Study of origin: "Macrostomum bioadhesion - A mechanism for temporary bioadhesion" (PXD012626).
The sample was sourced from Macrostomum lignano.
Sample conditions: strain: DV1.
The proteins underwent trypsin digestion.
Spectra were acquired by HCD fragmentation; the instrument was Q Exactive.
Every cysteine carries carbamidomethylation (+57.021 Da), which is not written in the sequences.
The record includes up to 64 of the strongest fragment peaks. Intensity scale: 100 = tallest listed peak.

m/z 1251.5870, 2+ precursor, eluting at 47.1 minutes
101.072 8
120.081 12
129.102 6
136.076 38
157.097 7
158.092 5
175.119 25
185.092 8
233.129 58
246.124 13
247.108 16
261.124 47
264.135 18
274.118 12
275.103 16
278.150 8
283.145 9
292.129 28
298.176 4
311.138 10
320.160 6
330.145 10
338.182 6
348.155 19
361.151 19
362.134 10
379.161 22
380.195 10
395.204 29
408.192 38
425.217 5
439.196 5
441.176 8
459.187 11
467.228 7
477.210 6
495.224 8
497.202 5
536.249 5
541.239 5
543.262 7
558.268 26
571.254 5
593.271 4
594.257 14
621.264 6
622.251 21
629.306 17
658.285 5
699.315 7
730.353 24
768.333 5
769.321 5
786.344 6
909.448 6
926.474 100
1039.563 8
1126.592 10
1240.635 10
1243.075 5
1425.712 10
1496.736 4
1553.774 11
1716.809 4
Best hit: QYSPYFYGAGQNSLPVTAYGYR (99%)
Mods: none
Formula: C117H160N28O34
Monoisotopic mass: 2501.1652 Da
Precursor error: -2.3 ppm
Matched intensity: 85%
Bond coverage: 15 of 21
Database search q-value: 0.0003
Neutral mass: 2501.159 Da
Residues whose order the peaks leave open: Q1-Y2, P4-F6, G8-A9, G10-Q11, P15-V16
Fragment assignments:
101.072 8 a1
120.081 12 immonium F
129.102 6 ?
136.076 38 immonium Y
157.097 7 internal-SP-CO
158.092 5 y1-NH3
175.119 25 y1
185.092 8 internal-SP
233.129 58 internal-PY-CO
246.124 13 ?
247.108 16 ?
261.124 47 internal-PY
264.135 18 a2
274.118 12 b2-H2O
275.103 16 b2-NH3
278.150 8 ?
283.145 9 internal-YF-CO
292.129 28 b2
298.176 4 internal-SLP
311.138 10 internal-YF
320.160 6 ?
330.145 10 internal-YSP-H2O
338.182 6 y2
348.155 19 internal-YSP
361.151 19 b3-H2O
362.134 10 b3-NH3
379.161 22 b3
380.195 10 ?
395.204 29 y3
408.192 38 internal-PYF
425.217 5 ?
439.196 5 internal-FYGA
441.176 8 ?
459.187 11 b4-NH3
467.228 7 ?
477.210 6 ?
495.224 8 internal-SPYF
497.202 5 ?
536.249 5 ?
541.239 5 y4-NH3
543.262 7 ?
558.268 26 y4
571.254 5 internal-PYFY
593.271 4 ?
594.257 14 ?
621.264 6 b5-H2O
622.251 21 b5-NH3
629.306 17 y5
658.285 5 ?
699.315 7 internal-PYFYGA
730.353 24 y6
768.333 5 b6-H2O
769.321 5 b6-NH3
786.344 6 b6
909.448 6 y8-NH3
926.474 100 y8
1039.563 8 y9
1126.592 10 y10
1240.635 10 y11
1243.075 5 precursor-NH3(2+)
1425.712 10 y13
1496.736 4 ?
1553.774 11 y15
1716.809 4 ?